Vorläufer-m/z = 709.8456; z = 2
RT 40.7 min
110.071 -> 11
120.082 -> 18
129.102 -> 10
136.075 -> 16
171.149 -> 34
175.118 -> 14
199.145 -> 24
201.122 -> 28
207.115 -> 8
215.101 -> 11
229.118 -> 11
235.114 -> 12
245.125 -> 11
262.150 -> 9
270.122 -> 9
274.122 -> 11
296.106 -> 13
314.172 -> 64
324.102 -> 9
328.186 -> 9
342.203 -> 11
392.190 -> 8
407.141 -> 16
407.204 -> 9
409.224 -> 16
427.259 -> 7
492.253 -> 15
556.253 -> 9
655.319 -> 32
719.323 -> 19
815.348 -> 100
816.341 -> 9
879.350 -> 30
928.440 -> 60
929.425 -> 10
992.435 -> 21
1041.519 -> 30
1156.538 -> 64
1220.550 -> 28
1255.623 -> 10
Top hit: VVDLLC[Carbamidomethyl]YM[Oxidation]FSR
Confidence in the match: 99%
Theoretical neutral mass: 1417.6734 Da | Error: +2.3 ppm | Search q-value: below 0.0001 | Stretches of unproven order: none
Peak labels:
120.082 immonium F
136.075 immonium Y
171.149 a2
175.118 y1
199.145 b2
245.125 y2-NH3
262.150 y2
314.172 b3
328.186 internal-VDL
342.203 internal-DLL
392.190 y3-NH3
409.224 y3
427.259 b4
556.253 y4
655.319 y5-CH4SO
719.323 y5
815.348 y6-CH4SO
879.350 y6
928.440 y7-CH4SO
992.435 y7
1041.519 y8-CH4SO
1220.550 y9
1255.623 y10-CH4SO

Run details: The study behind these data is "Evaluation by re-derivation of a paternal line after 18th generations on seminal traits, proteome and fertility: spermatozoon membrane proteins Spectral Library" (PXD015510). The analysed material came from Oryctolagus cuniculus cuniculus. The sample: strain: paternal line R; material: spermatozoa. Protein digestion was performed with trypsin. What were the spectra measured on? TripleTOF 5600.